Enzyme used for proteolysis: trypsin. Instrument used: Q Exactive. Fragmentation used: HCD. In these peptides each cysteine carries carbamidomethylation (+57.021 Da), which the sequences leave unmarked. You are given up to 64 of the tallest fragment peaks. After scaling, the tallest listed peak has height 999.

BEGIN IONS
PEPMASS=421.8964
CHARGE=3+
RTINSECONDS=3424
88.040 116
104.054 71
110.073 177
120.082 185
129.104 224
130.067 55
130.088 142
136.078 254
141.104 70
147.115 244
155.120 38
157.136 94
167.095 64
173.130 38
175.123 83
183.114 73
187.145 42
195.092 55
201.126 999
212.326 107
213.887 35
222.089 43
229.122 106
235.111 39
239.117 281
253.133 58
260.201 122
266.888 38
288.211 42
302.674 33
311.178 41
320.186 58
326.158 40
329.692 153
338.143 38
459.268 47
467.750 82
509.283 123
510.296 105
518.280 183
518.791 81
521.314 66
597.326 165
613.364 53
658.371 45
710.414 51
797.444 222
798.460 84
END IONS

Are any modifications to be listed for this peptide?
No, none to report.

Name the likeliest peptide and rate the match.
DLTHSLSSYLK (almost certain)

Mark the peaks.
a2: 201.126
TH internal: 239.117
imm Y: 136.078
y1: 147.115
y1-H2O: 129.104
y7: 797.444
y9^2+: 518.280
imm H: 110.073
y5: 597.326
y1-NH3: 130.088
y9-H2O^2+: 509.283
y2: 260.201
a1: 88.040
b2: 229.122
y4: 510.296
y8^2+: 467.750
y6: 710.414